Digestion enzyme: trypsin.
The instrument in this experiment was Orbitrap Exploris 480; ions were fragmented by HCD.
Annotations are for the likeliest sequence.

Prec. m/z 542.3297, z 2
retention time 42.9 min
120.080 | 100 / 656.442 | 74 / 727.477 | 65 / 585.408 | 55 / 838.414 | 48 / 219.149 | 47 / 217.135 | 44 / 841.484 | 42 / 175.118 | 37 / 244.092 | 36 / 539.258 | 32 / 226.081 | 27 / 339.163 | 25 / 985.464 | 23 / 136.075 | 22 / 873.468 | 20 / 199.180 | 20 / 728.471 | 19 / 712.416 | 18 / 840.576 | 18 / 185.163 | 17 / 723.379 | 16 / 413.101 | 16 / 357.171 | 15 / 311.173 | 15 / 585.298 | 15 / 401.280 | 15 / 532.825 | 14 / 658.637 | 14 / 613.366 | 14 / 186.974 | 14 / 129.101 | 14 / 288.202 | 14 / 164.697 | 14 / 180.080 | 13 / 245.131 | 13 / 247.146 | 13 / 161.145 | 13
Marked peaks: [(175.118, "y1"), (288.202, "y2"), (401.280, "y3"), (585.408, "y5"), (656.442, "y6"), (727.477, "y7"), (840.576, "y8"), (244.092, "b2"), (357.171, "b3"), (226.081, "b2-H2O"), (339.163, "b3-H2O")]
Peptide call: ENLAAAILIR
Conf.: confident
Theoretical neutral mass: 1082.6448 Da
Bonds covered: 7 of 9
Observed mass: 1082.645 Da
Residues whose order the peaks leave open: E1-N2, A6-I7